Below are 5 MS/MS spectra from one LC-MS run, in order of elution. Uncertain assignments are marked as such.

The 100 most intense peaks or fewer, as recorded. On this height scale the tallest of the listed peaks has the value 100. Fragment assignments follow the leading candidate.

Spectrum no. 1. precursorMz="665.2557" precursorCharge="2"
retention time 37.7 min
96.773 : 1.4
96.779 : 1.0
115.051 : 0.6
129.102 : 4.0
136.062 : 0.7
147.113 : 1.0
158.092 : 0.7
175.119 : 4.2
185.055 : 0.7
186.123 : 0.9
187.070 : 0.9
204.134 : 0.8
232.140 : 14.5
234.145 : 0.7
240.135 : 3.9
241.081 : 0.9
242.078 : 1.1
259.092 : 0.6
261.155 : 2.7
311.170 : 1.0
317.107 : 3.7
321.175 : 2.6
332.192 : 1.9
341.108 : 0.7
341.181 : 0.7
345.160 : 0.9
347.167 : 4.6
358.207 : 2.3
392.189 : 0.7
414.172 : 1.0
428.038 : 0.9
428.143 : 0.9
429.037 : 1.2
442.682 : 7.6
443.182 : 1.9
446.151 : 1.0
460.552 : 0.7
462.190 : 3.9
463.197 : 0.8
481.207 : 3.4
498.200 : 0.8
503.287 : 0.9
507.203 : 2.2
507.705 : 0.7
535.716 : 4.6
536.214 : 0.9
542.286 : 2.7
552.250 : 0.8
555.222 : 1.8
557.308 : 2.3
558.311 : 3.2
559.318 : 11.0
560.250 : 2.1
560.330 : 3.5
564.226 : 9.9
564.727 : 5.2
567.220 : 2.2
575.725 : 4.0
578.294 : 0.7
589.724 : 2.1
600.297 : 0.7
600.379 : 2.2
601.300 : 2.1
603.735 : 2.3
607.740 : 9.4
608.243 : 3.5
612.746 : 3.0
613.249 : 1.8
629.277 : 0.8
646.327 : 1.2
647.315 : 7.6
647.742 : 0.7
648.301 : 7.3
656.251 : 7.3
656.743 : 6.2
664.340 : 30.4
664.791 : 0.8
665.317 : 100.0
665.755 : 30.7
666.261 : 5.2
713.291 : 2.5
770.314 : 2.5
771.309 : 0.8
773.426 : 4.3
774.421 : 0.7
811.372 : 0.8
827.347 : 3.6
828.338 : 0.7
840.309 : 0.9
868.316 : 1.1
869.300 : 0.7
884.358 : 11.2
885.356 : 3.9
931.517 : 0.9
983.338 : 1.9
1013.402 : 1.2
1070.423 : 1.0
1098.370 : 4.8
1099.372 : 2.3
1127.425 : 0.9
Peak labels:
175.119 y1 +R
232.140 y2 +G
347.167 y3 +D
462.190 y4 +D
713.291 y6 +GH[Carbamidomethyl]
770.314 y7 +G
414.172 y8++ +G
884.358 y9 +G
442.682 y9++
1013.402 y10 +E
507.203 y10++
1070.423 y11 +G
535.716 y11++
564.226 y12++ +G
607.740 y13++ +S
317.107 b4
446.151 b5 +E
868.316 b10
983.338 b11 +D
1098.370 b12 +D
158.092 y1-NH3
498.200 y10-H2O++
555.222 y12-H2O++
185.055 b2-H2O
242.078 b3-H2O
428.143 b5-H2O
656.251 precursor-H2O++
656.743 precursor-NH3++
115.051 int. GG
187.070 int. GE
443.182 y9++ iso1
463.197 y4 iso1
507.705 y10++ iso1
536.214 y11++ iso1
564.727 y12++ iso1
608.243 y13++ iso1
885.356 y9 iso1
1099.372 b12 iso1
Best match: DSGGEGGGGH[Carbamidomethyl]DDGR [0.70]

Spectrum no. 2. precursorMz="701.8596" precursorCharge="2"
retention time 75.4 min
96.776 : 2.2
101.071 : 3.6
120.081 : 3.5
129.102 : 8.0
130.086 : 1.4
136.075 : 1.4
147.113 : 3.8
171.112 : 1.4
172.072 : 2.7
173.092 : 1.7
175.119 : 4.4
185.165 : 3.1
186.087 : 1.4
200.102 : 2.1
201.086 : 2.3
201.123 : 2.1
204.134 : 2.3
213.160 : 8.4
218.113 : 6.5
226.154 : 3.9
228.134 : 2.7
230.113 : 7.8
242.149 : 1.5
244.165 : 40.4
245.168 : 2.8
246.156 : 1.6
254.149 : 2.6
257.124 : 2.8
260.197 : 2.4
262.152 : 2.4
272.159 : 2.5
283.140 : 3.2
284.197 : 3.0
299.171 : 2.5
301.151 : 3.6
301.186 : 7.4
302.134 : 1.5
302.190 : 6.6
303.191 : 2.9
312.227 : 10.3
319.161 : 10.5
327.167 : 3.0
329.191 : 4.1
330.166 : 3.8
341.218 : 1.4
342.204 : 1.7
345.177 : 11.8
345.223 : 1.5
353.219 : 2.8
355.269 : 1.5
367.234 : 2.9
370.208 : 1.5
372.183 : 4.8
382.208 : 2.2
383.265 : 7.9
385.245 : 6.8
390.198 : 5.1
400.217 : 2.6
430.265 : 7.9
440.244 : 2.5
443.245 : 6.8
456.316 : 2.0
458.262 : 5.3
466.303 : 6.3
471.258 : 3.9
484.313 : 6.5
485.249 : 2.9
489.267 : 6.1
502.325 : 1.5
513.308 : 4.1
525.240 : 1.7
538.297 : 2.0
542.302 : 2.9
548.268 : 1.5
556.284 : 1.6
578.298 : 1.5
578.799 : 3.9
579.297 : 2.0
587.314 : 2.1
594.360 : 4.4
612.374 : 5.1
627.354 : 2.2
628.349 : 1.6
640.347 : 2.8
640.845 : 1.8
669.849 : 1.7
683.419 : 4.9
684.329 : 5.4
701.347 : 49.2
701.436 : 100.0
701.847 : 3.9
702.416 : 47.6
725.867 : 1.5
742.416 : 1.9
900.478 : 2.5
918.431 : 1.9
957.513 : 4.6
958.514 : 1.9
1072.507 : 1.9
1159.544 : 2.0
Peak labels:
175.119 y1 +R
329.191 y3 +PG
443.245 y4 +N
542.302 y5 +V
742.416 y7 +TV
900.478 y9 +GT
957.513 y10 +G
228.134 b2 +LN
299.171 b3 +A
382.208 b4-CH4SO
958.514 y10 iso1
Best match: LNAM[Oxidation]GGTTVVNPGR [0.90]
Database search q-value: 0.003

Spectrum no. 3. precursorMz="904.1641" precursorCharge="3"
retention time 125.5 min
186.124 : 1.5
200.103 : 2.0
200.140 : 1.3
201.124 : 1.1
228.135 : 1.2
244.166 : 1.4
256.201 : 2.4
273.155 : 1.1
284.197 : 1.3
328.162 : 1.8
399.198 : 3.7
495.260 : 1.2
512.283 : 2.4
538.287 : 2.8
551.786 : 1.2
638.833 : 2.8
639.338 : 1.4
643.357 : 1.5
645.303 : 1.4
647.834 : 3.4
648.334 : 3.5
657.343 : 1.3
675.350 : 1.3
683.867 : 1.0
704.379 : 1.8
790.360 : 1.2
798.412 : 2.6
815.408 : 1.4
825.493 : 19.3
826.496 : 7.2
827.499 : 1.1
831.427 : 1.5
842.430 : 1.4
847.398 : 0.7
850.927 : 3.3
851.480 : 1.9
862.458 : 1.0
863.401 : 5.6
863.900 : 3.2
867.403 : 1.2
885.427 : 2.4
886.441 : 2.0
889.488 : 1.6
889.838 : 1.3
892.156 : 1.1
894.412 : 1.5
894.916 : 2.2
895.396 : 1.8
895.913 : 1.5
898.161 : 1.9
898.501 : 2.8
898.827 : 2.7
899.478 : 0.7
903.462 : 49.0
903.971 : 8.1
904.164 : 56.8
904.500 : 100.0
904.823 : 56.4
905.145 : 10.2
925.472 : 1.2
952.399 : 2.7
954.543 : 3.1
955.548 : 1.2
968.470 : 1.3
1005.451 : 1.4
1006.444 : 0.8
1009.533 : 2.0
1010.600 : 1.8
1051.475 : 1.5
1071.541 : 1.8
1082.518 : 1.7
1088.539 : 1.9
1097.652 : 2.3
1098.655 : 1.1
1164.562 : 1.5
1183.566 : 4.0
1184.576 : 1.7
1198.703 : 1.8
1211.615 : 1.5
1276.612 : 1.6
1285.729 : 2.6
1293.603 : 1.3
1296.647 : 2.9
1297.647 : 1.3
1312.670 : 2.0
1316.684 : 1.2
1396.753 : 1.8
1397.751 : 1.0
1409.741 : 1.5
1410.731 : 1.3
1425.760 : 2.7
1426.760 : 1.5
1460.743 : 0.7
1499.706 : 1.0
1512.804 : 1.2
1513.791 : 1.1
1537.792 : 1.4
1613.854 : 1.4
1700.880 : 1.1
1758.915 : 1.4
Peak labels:
825.493 y8
1010.600 y10 +GK
1097.652 y11 +S
1198.703 y12 +T
1285.729 y13 +S
643.357 y13++
851.480 y17++
284.197 b2 +[Carbamidomethyl]-LL
1009.533 b8
1211.615 b10 +TT
1312.670 b11 +T
1425.760 b12 +L
1512.804 b13 +S
1613.854 b14 +T
1700.880 b15 +S
850.927 b15++
647.834 b11-H2O++
648.334 b11-NH3++
704.379 b12-H2O++
798.412 b14-H2O++
842.430 b15-NH3++
256.201 a2
898.161 precursor-H2O+++
904.164 precursor+++
228.135 int. AVG
273.155 int. SGK
826.496 y8 iso1
827.499 y8 iso2
898.501 precursor-H2O+++ iso1
898.827 precursor-H2O+++ iso2
904.500 precursor+++ iso1
1098.655 y11 iso1
1426.760 b12 iso1
Best match: [Carbamidomethyl]-LLVERPEDTTTLSTSGKPVVAVGQR [0.60]

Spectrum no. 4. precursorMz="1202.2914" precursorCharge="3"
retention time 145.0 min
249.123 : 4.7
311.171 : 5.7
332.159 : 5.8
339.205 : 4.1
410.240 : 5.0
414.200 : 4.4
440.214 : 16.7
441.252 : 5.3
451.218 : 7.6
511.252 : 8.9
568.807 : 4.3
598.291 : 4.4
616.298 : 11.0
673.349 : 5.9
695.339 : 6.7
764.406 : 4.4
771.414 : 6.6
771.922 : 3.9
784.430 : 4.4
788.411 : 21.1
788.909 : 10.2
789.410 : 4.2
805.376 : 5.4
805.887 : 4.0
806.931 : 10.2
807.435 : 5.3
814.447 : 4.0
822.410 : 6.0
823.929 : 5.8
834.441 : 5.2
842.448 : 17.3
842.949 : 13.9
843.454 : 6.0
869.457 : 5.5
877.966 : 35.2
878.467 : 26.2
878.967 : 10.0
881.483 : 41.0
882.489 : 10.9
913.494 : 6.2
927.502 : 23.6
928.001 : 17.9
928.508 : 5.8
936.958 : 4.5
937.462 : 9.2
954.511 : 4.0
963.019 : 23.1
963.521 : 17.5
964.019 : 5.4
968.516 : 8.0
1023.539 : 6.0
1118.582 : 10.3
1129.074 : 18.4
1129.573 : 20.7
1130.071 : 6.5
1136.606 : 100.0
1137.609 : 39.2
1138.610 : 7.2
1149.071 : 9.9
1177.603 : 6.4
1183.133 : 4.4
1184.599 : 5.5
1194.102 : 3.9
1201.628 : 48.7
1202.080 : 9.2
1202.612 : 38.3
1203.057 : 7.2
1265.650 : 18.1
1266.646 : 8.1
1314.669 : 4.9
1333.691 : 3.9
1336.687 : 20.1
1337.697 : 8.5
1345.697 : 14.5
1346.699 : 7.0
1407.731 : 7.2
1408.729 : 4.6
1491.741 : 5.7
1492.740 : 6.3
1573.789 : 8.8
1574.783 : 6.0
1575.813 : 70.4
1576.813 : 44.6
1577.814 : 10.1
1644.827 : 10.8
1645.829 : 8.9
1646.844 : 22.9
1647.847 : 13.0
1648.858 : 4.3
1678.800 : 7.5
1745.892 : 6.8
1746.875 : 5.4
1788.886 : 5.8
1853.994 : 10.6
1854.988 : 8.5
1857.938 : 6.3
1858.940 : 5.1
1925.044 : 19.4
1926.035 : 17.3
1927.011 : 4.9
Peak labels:
784.430 y8
881.483 y9 +P
441.252 y9++
968.516 y10 +S
1136.606 y12 +PA
568.807 y12++
1265.650 y13 +E
1336.687 y14 +A
1407.731 y15 +A
1575.813 y17 +PA
788.411 y17++
823.929 y18++ +A
1333.691 y29++
1646.844 b16
311.171 int. APAA
339.205 int. APVA
410.240 int. PVAAA
440.214 int. PAAAE
788.909 y17++ iso1
789.410 y17++ iso2
882.489 y9 iso1
1137.609 y12 iso1
1138.610 y12 iso2
1266.646 y13 iso1
1337.697 y14 iso1
1408.729 y15 iso1
1576.813 y17 iso1
1577.814 y17 iso2
1647.847 b16 iso1
1648.858 b16 iso2
Best match: [Carbamidomethyl]-NLPGQAVMAPVM[Oxidation]PAPVAAAVAPAAAEPASPPPAATATR [0.40]

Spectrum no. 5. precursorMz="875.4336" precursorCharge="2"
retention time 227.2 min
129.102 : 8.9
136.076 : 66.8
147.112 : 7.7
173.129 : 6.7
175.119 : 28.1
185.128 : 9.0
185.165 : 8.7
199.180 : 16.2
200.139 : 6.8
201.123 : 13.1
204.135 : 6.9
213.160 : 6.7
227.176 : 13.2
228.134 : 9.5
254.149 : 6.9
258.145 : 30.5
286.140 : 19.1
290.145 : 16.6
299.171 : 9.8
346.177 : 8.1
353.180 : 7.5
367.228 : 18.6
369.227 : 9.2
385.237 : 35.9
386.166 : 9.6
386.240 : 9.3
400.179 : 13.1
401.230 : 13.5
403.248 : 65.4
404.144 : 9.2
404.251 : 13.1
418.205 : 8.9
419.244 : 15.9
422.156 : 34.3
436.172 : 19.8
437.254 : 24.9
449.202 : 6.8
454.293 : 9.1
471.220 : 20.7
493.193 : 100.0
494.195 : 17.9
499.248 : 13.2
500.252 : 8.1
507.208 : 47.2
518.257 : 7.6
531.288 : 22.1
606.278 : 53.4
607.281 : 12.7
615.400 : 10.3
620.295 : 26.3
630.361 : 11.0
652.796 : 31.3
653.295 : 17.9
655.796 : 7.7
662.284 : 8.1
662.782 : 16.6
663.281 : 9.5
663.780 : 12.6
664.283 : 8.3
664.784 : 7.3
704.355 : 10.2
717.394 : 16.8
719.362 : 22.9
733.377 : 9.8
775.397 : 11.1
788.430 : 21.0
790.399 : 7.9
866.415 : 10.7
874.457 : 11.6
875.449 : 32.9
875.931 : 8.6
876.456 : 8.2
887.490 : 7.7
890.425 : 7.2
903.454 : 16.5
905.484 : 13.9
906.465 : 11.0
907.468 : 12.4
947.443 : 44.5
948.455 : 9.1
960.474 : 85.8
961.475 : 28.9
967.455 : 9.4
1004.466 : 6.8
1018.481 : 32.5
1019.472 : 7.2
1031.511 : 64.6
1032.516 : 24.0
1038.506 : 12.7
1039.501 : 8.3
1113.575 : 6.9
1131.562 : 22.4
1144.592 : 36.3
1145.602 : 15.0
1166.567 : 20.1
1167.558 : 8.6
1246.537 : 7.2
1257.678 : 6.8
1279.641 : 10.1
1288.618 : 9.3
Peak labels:
175.119 y1 +R
866.415 y7
967.455 y8 +T
1038.506 y9 +A
1166.567 y10 +Q
1279.641 y11 +I
286.140 b2 +[Carbamidomethyl]-DL
400.179 b3 +N
471.220 b4 +A
258.145 a2
1039.501 y9 iso1
Best match: [Carbamidomethyl]-DLNAIQATGWFSDVR [0.35]

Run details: Sample conditions: organism: Synechococcus; treatment: cyanophage infection. The digestion used trypsin. MS/MS on Q Exactive, fragmentation by HCD.